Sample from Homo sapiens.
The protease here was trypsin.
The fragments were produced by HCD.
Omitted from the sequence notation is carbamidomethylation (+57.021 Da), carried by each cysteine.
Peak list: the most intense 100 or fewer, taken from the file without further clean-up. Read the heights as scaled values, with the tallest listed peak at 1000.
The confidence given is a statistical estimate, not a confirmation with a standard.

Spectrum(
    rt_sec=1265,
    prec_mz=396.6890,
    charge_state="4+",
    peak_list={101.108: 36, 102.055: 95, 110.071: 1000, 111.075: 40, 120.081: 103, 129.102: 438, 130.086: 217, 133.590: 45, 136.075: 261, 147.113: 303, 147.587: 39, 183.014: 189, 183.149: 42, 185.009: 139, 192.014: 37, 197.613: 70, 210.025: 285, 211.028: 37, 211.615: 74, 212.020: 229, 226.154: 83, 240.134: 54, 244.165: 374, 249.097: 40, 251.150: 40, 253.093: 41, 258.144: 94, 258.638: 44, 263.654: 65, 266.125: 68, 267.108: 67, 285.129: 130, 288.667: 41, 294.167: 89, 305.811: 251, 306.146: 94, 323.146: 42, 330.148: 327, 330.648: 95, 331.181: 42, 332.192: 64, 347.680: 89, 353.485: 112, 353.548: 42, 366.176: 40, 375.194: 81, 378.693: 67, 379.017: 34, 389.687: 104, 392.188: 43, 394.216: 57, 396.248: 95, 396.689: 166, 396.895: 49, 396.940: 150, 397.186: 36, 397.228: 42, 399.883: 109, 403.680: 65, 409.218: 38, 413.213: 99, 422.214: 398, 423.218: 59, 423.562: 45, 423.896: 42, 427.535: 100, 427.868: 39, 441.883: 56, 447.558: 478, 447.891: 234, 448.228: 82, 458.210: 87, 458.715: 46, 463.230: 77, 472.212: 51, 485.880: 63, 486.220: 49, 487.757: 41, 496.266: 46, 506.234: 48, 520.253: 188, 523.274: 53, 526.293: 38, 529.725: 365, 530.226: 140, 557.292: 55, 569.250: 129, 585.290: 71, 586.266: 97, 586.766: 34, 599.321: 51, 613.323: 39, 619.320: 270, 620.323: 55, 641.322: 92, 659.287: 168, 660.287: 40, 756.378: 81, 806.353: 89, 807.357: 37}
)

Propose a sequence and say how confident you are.
HRYSDFHDLHEK - 0.99

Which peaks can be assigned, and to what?
101.108: K immonium | 102.055: E immonium | 110.071: H immonium | 111.075: H immonium M+1 | 120.081: F immonium | 129.102: y1-H2O | 130.086: y1-NH3 | 136.075: Y immonium | 147.113: y1 | 147.587: b2(2+) | 258.144: y2-H2O | 263.654: y4(2+) | 294.167: b2 | 330.148: b5(2+) | 330.648: b5(2+) M+1 | 353.485: b8(3+) | 366.176: internal HDL | 392.188: precursor-H2O(4+) | 396.689: precursor(4+) | 396.940: precursor(4+) M+1 | 403.680: b6(2+) | 413.213: y3 | 463.230: y7(2+) | 472.212: b7(2+) | 526.293: y4 | 529.725: b8(2+) | 530.226: b8(2+) M+1 | 586.266: b9(2+) | 586.766: b9(2+) M+1 | 641.322: y5 | 659.287: b5 | 660.287: b5 M+1 | 806.353: b6 | 807.357: b6 M+1

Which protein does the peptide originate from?
Nischarin (NISCH, Q9Y2I1), residues 48 to 59.

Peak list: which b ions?
b2, b5, b6, b7, b8 and b9.